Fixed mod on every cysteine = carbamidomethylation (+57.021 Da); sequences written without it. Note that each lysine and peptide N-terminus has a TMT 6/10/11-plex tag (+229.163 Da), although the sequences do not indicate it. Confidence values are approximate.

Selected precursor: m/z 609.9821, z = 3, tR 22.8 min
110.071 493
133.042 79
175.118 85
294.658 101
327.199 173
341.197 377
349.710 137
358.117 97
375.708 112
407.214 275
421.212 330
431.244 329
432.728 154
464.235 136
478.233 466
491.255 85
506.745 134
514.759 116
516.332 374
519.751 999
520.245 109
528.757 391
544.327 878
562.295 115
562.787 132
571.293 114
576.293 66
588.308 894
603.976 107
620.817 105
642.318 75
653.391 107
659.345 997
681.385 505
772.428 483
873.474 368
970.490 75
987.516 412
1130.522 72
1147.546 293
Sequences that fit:
* SNIHCNTIAPTAGSR	near certain
Modifications: only the fixed ones
Theoretical neutral mass: 1826.9260 Da
Mass error: -0.8 ppm
Intensity explained: 85%
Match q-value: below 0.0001
Protein: Hydroxysteroid 17-beta dehydrogenase 4 (HSD17B4, A0ABI7YI61)
Taxon: Felis catus
Neutral mass: 1826.924 Da
Order not shown by the fragments: S1-N2, T11-S14
Fragment annotation: 110.071 is immonium H; 133.042 is immonium C(cam); 175.118 is y1; 294.658 is y6++; 341.197 is b4++; 421.212 is b5++; 431.244 is b2; 478.233 is b6++; 491.255 is y5; 516.332 is a3; 519.751 is b7-H2O++; 520.245 is b7-NH3++; 528.757 is b7++; 544.327 is b3; 576.293 is b8-H2O++; 588.308 is y6; 603.976 is p-H2O+++; 620.817 is b9++; 642.318 is y7-NH3; 653.391 is a4; 659.345 is y7; 681.385 is b4; 772.428 is y8; 873.474 is y9; 970.490 is y10-NH3; 987.516 is y10; 1130.522 is y11-NH3; 1147.546 is y11

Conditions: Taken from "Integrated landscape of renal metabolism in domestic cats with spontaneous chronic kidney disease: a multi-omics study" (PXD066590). The sample is from Felis catus. Conditions of this sample: material: kidney cortex. Enzyme: trypsin. Which instrument? Orbitrap Fusion Lumos.